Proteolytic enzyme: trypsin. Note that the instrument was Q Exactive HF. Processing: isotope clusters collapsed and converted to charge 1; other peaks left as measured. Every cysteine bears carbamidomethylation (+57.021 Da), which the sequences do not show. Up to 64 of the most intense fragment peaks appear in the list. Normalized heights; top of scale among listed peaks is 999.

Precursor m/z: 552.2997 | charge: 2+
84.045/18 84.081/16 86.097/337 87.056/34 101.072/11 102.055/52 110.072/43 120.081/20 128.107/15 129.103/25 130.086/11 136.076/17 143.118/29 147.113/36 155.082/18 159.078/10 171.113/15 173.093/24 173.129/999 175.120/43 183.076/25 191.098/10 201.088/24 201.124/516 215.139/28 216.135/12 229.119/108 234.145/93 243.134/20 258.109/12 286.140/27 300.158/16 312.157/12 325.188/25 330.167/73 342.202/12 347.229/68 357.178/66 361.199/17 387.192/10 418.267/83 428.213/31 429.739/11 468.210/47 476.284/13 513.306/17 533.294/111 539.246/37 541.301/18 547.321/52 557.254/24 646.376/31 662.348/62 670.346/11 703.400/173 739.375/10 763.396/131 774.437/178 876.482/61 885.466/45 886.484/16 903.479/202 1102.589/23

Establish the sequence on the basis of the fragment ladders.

With a charge of 2+, the precursor at m/z 552.2997 amounts to 1102.585 Da as a neutral molecule.

y series, C-terminal residue first, counted from water plus a proton (19.018):
y1 147.113: +128.095 = K
y2 234.145: +87.032 = S
y3 347.229: +113.084 = L/I
y4 418.267: +71.038 = A
y5 533.294: +115.027 = D
y6 646.376: +113.082 = L/I
y7 703.400: +57.024 = G
y8 774.437: +71.037 = A
y9 903.479: +129.042 = E
Delta mass, final y ion to intact peptide (MH+): 200.11 = possibly L/I + S, or T + V

From the N-terminus, the b series, with one proton (1.007) as its origin:
b2 201.124: +200.117 = possibly L/I + S, or T + V
b3 330.167: +129.043 = E

These steps get as far as <gap 200.117>EAGLDALSK, leaving the gaps open. I and L are not distinguished.

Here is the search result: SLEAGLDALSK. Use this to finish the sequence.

200.117 Da is SL, whose residues add up to 200.116.
Its calculated mass is 1102.587 Da, and the precursor gives 1102.585.

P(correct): 0.99
Annotation:
84.045 → imm. E-H2O
84.081 → imm. K-NH3
86.097 → imm. L/I
102.055 → imm. E
129.103 → y1-H2O
130.086 → y1-NH3
143.118 → internal-GL-CO
147.113 → y1
171.113 → internal-GL
173.093 → internal-EA-CO
173.129 → a2
183.076 → internal-EA-H2O
201.088 → internal-EA
201.124 → b2
215.139 → internal-LE-CO
216.135 → y2-H2O
229.119 → internal-LD
234.145 → y2
243.134 → internal-LE
258.109 → internal-EAG
286.140 → internal-GLD
300.158 → internal-LDA
312.157 → b3-H2O
330.167 → b3
347.229 → y3
357.178 → internal-AGLD
418.267 → y4
533.294 → y5
646.376 → y6
703.400 → y7
774.437 → y8
885.466 → y9-H2O
903.479 → y9